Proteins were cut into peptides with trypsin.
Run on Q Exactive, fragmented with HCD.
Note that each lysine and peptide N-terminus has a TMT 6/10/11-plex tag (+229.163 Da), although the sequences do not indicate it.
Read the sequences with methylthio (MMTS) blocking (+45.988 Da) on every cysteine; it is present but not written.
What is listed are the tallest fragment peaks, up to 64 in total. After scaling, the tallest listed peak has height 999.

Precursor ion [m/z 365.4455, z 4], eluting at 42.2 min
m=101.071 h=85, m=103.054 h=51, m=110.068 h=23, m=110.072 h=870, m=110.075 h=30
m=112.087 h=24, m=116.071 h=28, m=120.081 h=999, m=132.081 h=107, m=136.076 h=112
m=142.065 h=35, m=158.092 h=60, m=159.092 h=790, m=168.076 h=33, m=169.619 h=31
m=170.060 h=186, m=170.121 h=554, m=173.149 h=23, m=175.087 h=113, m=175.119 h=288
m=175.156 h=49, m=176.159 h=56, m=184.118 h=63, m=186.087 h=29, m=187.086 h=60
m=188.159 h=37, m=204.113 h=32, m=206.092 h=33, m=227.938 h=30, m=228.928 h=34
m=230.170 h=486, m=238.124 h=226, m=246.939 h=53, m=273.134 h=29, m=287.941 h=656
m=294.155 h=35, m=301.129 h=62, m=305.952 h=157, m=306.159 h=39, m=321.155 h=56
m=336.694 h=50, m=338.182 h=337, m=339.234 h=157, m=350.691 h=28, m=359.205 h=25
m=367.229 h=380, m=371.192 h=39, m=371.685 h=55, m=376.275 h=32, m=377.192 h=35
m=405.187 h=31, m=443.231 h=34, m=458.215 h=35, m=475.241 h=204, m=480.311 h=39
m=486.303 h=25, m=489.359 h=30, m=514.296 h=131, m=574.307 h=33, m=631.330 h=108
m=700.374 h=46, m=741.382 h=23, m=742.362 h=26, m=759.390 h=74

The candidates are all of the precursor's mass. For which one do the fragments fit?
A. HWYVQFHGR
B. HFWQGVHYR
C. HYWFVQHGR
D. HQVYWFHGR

B, namely HFWQGVHYR. Matches (b and y ions) = 3 for A, 13 for B, 3 for C and 3 for D.

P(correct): 0.99
Marked peaks:
immonium F	120.081
immonium H	110.072
immonium W	159.092
intact tag	230.170
b1	367.229
y2	338.182
y1	175.119
y3++	238.124
y3	475.241
a1	339.234
b2	514.296
immonium Y	136.076
y5	631.330
immonium Q	101.071
y6	759.390
b1++	184.118
int. HY	301.129
y1-NH3	158.092
y2-NH3	321.155
y6-NH3++	371.685
b3	700.374
y3-NH3	458.215
int. GVH	294.155
b5++	443.231
y4	574.307
int. QG	186.087
int. HY-CO	273.134
b3++	350.691
y6-NH3	742.362
a2	486.303
immonium R-NH3	112.087